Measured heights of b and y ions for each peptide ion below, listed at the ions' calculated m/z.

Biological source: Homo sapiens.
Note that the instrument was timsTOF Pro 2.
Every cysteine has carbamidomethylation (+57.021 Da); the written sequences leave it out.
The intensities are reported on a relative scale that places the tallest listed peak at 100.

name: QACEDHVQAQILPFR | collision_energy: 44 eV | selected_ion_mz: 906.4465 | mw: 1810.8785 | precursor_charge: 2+
ProductMz|rel_int|ion
419.240|53|y3
532.324|82|y4
604.203|40|b5
645.408|39|y5
741.262|60|b6
840.331|46|b7
844.504|75|y7
968.389|34|b8
972.562|100|y8
1039.426|58|b9
1071.631|15|y9
1208.690|53|y10
1323.717|7|y11

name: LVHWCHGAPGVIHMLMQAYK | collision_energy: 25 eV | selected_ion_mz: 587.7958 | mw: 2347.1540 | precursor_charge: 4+
ProductMz|rel_int|ion
310.176|63|y2
350.219|13|b3
381.213|32|y3
417.197|24|b6 2+
445.708|100|b7 2+
481.227|61|b8 2+
511.252|66|y8 2+
558.264|76|b10 2+
607.798|85|b11 2+
640.312|67|y5
645.839|89|y11 2+
694.365|61|y12 2+
732.870|52|b13 2+
753.396|54|y6
758.394|64|y14 2+
833.388|65|b6
884.437|84|y7
961.446|38|b8
1021.496|56|y8
1134.580|31|y9

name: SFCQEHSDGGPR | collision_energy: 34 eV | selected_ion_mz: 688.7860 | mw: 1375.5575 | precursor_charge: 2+
ProductMz|rel_int|ion
588.274|100|y6
652.240|99|b5
725.333|50|y7
854.375|47|y8
982.434|58|y9

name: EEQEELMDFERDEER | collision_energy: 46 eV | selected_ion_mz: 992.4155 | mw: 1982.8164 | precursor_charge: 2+
ProductMz|rel_int|ion
433.204|68|y3
645.236|8|b5
704.332|7|y5
833.375|73|y6
980.443|65|y7
1004.388|100|b8
1226.511|13|y9
1436.600|33|b11

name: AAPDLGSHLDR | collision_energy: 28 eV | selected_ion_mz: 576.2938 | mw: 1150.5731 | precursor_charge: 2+
ProductMz|rel_int|ion
240.134|34|b3
403.230|47|y3
540.289|37|y4
612.299|22|b7
749.358|37|b8
912.453|100|y8
977.469|20|b10

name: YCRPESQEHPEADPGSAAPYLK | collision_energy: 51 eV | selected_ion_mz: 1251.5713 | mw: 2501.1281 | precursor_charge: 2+
ProductMz|rel_int|ion
520.313|72|y4
662.387|100|y6
706.298|55|b5
903.493|59|y9
1218.600|44|y12
1315.653|58|y13

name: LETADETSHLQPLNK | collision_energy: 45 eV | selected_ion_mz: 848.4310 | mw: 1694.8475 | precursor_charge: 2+
ProductMz|rel_int|ion
243.134|37|b2
261.156|52|y2
344.182|32|b3
471.293|100|y4
599.351|83|y5
712.435|43|y6
849.494|14|y7
936.526|42|y8
984.427|48|b9
1037.574|91|y9
1097.511|33|b10
1166.616|62|y10
1225.570|21|b11
1281.643|10|y11
1352.680|22|y12

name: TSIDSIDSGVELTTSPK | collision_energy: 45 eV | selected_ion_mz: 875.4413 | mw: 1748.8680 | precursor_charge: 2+
ProductMz|rel_int|ion
244.166|81|y2
302.171|100|b3
331.198|40|y3
417.198|72|b4
432.245|66|y4
504.230|37|b5
533.293|56|y5
617.314|28|b6
646.377|63|y6
732.341|35|b7
775.420|53|y7
819.373|43|b8
874.488|50|y8
876.395|37|b9
931.509|35|y9
975.463|13|b10
1018.542|67|y10
1133.568|78|y11
1246.652|37|y12

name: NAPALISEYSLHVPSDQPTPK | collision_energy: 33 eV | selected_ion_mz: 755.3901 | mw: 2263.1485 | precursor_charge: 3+
ProductMz|rel_int|ion
442.266|31|y4
570.325|21|y5
580.345|28|b6
734.875|41|y13 2+
842.912|28|y15 2+
869.436|47|y8
899.455|33|y16 2+
955.997|100|y17 2+
968.505|34|y9
991.515|27|y18 2+
1040.042|49|y19 2+

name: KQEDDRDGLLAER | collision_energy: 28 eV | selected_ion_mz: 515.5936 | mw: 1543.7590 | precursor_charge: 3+
ProductMz|rel_int|ion
465.262|70|y8 2+
488.283|35|y4
501.230|48|b4
522.775|100|y9 2+
580.289|37|y10 2+
585.791|63|b10 2+
616.257|31|b5
621.310|59|b11 2+
644.810|54|y11 2+
658.388|52|y6
685.831|77|b12 2+
708.839|60|y12 2+
773.415|58|y7

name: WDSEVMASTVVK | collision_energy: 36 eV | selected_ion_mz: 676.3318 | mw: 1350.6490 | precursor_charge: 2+
ProductMz|rel_int|ion
246.181|59|y2
302.114|69|b2
389.146|29|b3
518.188|40|b4
533.329|40|y5
604.366|45|y6
617.257|39|b5
735.407|35|y7
748.297|34|b6
834.475|28|y8
1007.414|36|b9
1050.550|100|y10
1165.577|20|y11